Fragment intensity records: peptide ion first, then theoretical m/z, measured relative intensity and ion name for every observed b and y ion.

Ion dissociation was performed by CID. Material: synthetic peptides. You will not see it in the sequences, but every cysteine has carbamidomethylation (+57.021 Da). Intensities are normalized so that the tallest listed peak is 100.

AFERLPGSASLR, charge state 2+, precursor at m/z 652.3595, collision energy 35
```text
- 219.113|4 b2
- 288.203|2 y2
- 344.193|2 y7++
- 348.155|2 b3
- 375.235|3 y3
- 386.211|1 b7++
- 429.727|3 b8++
- 446.272|4 y4
- 465.246|1 b9++
- 478.785|72 y9++
- 504.257|29 b4
- 508.762|2 b10++
- 533.304|3 y5
- 543.307|6 y10++
- 565.304|1 b11++
- 590.326|8 y6
- 617.341|20 b5
- 687.378|100 y7
- 714.393|1 b6
- 771.415|3 b7
- 800.462|42 y8
- 858.447|4 b8
- 929.484|10 b9
- 956.564|1 y9
- 1016.516|16 b10
- 1085.606|1 y10
- 1129.600|21 b11
```

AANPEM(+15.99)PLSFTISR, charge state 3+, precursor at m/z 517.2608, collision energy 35
```text
- 175.119|5 y1
- 238.645|1 y4++
- 257.124|15 b3
- 262.151|5 y2
- 312.179|2 y5++
- 354.177|2 b4
- 375.235|3 y3
- 412.237|2 y7++
- 460.764|6 y8++
- 476.283|7 y4
- 483.220|3 b5
- 534.281|2 y9++
- 598.803|32 y10++
- 623.351|4 y5
- 647.329|100 y11++
- 710.383|4 y6
- 727.308|3 b7
- 739.869|5 y13++
- 823.467|1 y7
- 840.392|1 b8
- 920.520|2 y8
- 927.424|1 b9
- 1067.555|1 y9
- 1074.492|1 b10
```

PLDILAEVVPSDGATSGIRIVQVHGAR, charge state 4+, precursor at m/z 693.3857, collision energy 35
```text
- 211.144|1 b2
- 223.126|1 y6+++
- 246.156|1 y2
- 256.149|1 y7+++
- 270.156|1 y5++
- 293.843|1 y8+++
- 303.178|1 y3
- 326.171|1 b3
- 334.185|1 y6++
- 383.572|1 y10+++
- 402.579|1 y11+++
- 439.255|1 b4
- 440.236|1 y4
- 440.262|1 y8++
- 465.272|1 y13+++
- 518.312|1 y9++
- 539.305|1 y5
- 546.301|1 y16+++
- 552.339|5 b5
- 574.854|1 y10++
- 575.311|1 y17+++
- 603.365|2 y11++
- 607.662|85 y18+++
- 623.376|4 b6
- 640.685|14 y19+++
- 646.881|2 y12++
- 673.708|4 y20+++
- 697.405|1 y13++
- 716.722|2 y21+++
- 732.923|1 y14++
- 740.401|6 y22+++
- 752.419|12 b7
- 761.434|5 y15++
- 766.432|1 y7
- 778.096|4 y23+++
- 815.791|1 y24+++
- 818.948|3 y16++
- 823.455|2 b24+++
- 842.462|1 b25+++
- 851.487|22 b8
- 854.133|3 y25+++
- 862.464|12 y17++
- 866.141|1 b26+++
- 879.516|1 y8
- 891.828|1 y26+++
- 910.990|100 y18++
- 950.556|15 b9
- 960.524|6 y19++
- 1003.052|1 b20++
- 1010.058|2 y20++
- 1035.617|1 y9
- 1052.586|1 b21++
- 1110.098|1 y22++
- 1116.615|1 b22++
- 1134.641|1 b11
- 1148.701|1 y10
- 1166.640|1 y23++
- 1205.723|1 y11
- 1249.667|1 b12
- 1292.755|1 y12
- 1377.726|1 b14
```

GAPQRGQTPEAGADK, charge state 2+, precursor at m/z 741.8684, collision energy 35
```text
- 226.119|3 b3
- 262.140|7 y2
- 333.177|5 y3
- 348.183|1 b7++
- 354.177|1 b4
- 390.198|13 y4
- 447.233|1 b9++
- 458.722|1 y9++
- 461.235|29 y5
- 510.278|7 b5
- 511.754|3 b10++
- 547.273|4 b11++
- 565.283|1 y11++
- 567.300|5 b6
- 575.784|2 b12++
- 590.278|3 y6
- 611.302|4 b13++
- 668.816|15 b14++
- 677.839|100 y13++
- 687.331|46 y7
- 695.358|18 b7
- 713.358|3 y14++
- 788.378|11 y8
- 796.406|42 b8
- 893.459|1 b9
- 916.437|1 y9
- 973.458|10 y10
- 1022.501|48 b10
- 1093.538|20 b11
- 1129.560|2 y11
- 1150.560|7 b12
- 1221.597|19 b13
- 1257.618|1 y12
- 1336.624|22 b14
- 1354.671|6 y13
```

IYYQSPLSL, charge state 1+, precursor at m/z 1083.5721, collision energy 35
```text
- 332.218|1 y3
- 429.271|85 y4
- 440.218|6 b3
- 516.303|61 y5
- 568.277|8 b4
- 644.361|23 y6
- 655.309|83 b5
- 752.361|16 b6
- 807.425|60 y7
- 865.445|66 b7
- 952.477|100 b8
- 970.488|6 y8
```

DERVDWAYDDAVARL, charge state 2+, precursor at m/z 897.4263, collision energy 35
```text
- 288.203|1 y2
- 359.240|1 y3
- 380.203|1 y7++
- 401.178|1 b3
- 458.309|1 y4
- 497.254|1 y9++
- 500.246|10 b4
- 518.230|1 b8++
- 529.346|18 y5
- 590.293|1 y10++
- 615.273|21 b5
- 633.257|1 b10++
- 644.373|18 y6
- 668.776|1 b11++
- 697.341|1 y12++
- 718.310|1 b12++
- 759.400|2 y7
- 775.392|12 y13++
- 801.353|2 b6
- 831.879|9 b14++
- 839.913|100 y14++
- 872.390|1 b7
- 922.463|2 y8
- 993.500|4 y9
- 1035.453|6 b8
- 1150.480|21 b9
- 1179.579|32 y10
- 1265.507|16 b10
- 1294.606|3 y11
- 1336.544|1 b11
- 1393.675|2 y12
- 1435.612|2 b12
- 1506.650|1 b13
```

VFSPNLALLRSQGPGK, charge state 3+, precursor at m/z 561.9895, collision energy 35
```text
- 243.637|1 y5++
- 247.144|10 b2
- 301.187|1 y3
- 334.176|2 b3
- 358.208|1 y4
- 365.204|1 y7++
- 421.746|1 y8++
- 431.229|1 b4
- 478.288|1 y9++
- 486.267|1 y5
- 513.806|1 y10++
- 545.272|1 b5
- 556.335|7 b10++
- 570.348|3 y11++
- 573.299|1 y6
- 599.851|1 b11++
- 627.370|1 y12++
- 658.356|1 b6
- 675.896|16 y13++
- 692.391|1 b13++
- 719.412|100 y14++
- 729.393|1 b7
- 729.400|1 y7
- 769.428|1 b15++
- 792.946|9 y15++
- 842.477|1 b8
- 842.484|1 y8
- 955.561|1 b9
- 955.568|1 y9
- 1026.605|1 y10
- 1139.690|1 y11
```

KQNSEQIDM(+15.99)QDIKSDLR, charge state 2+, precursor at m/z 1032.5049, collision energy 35
```text
- 288.203|12 y2
- 371.204|2 b3
- 403.230|5 y3
- 458.236|1 b4
- 472.228|1 b8++
- 490.262|15 y4
- 587.278|10 b5
- 618.357|26 y5
- 667.288|2 b11++
- 675.340|1 y11++
- 715.337|5 b6
- 723.830|1 b12++
- 731.441|92 y6
- 739.369|1 y12++
- 803.891|2 y13++
- 828.421|27 b7
- 831.394|1 b14++
- 846.468|15 y7
- 847.407|3 y14++
- 888.907|1 b15++
- 904.428|22 y15++
- 943.448|100 b8
- 945.449|6 b16++
- 968.457|67 y16++
- 974.527|19 y8
```

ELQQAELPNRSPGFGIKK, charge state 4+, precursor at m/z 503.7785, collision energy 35
```text
- 147.113|1 y1
- 149.109|1 y4+++
- 198.132|1 y5+++
- 217.139|1 y6+++
- 223.160|1 y4++
- 243.134|3 b2
- 249.490|1 y7+++
- 275.208|1 y2
- 278.501|1 y8+++
- 296.694|1 y5++
- 325.205|2 y6++
- 330.535|1 y9+++
- 368.549|1 y10+++
- 371.193|2 b3
- 373.732|1 y7++
- 388.292|1 y3
- 400.900|33 y11+++
- 417.248|1 y8++
- 445.313|2 y4
- 481.609|97 y13+++
- 495.298|92 y9++
- 499.251|1 b4
- 547.974|100 y15+++
- 552.320|26 y10++
- 570.288|1 b5
- 590.660|36 y16+++
- 592.382|4 y5
- 600.846|67 y11++
- 622.667|1 b17+++
- 628.355|1 y17+++
- 633.826|1 b11++
- 649.403|2 y6
- 657.388|23 y12++
- 682.352|5 b12++
- 699.331|4 b6
- 710.863|1 b13++
- 721.909|3 y13++
- 746.456|2 y7
- 757.428|1 y14++
- 784.397|1 b14++
- 812.415|1 b7
- 821.457|1 y15++
- 833.488|1 y8
- 909.468|1 b8
- 989.589|1 y9
```

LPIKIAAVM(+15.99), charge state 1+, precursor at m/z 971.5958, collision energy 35
```text
- 324.228|1 b3
- 336.159|1 y3
- 407.196|1 y4
- 452.323|5 b4
- 520.280|1 y5
- 565.407|9 b5
- 636.444|14 b6
- 648.375|5 y6
- 707.481|28 b7
- 761.459|3 y7
- 806.550|100 b8
- 858.512|1 y8
```

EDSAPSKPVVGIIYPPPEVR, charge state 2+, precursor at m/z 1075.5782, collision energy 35
```text
- 332.109|1 b3
- 403.146|1 b4
- 403.230|1 y3
- 500.199|2 b5
- 500.283|2 y4
- 534.272|1 b11++
- 587.231|1 b6
- 590.814|1 b12++
- 597.336|6 y5
- 647.356|1 b13++
- 694.388|83 y6
- 715.326|3 b7
- 718.419|1 y13++
- 777.414|1 b15++
- 782.466|3 y14++
- 812.378|1 b8
- 825.940|1 b16++
- 825.983|1 y15++
- 857.452|25 y7
- 911.447|2 b9
- 970.536|17 y8
- 988.522|1 b19++
- 1011.057|7 y19++
- 1083.620|4 y9
- 1140.641|27 y10
- 1180.621|3 b12
- 1239.710|10 y11
- 1293.705|7 b13
- 1338.778|3 y12
- 1435.831|100 y13
- 1456.768|28 b14
- 1553.821|2 b15
- 1563.926|2 y14
- 1650.874|2 b16
- 1650.958|2 y15
- 1747.927|5 b17
- 1748.010|5 y16
- 1819.048|1 y17
- 1876.969|4 b18
- 1976.037|2 b19
```

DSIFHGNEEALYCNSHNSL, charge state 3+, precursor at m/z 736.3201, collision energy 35
```text
- 219.134|1 y2
- 235.622|1 y4++
- 279.138|2 y5++
- 316.150|3 b3
- 329.153|2 b6++
- 333.177|2 y3
- 336.159|1 y6++
- 386.175|1 b7++
- 416.174|5 y7++
- 463.219|2 b4
- 470.236|5 y4
- 497.706|10 y8++
- 515.217|6 b9++
- 550.736|24 b10++
- 554.248|8 y9++
- 557.268|21 y5
- 589.767|7 y10++
- 600.278|7 b5
- 607.278|56 b11++
- 654.288|24 y11++
- 657.299|8 b6
- 671.311|25 y6
- 688.810|43 b12++
- 718.809|43 y12++
- 768.825|24 b13++
- 771.342|3 b7
- 775.831|3 y13++
- 825.846|7 b14++
- 831.341|27 y7
- 869.362|13 b15++
- 900.385|13 b8
- 937.892|25 b16++
- 946.405|5 y16++
- 994.405|32 y8
- 994.913|32 b17++
- 1002.947|4 y17++
- 1029.427|36 b9
- 1038.429|100 b18++
- 1046.463|2 y18++
- 1100.464|20 b10
- 1107.489|3 y9
- 1178.526|1 y10
- 1213.548|24 b11
- 1307.568|1 y11
- 1376.612|4 b12
```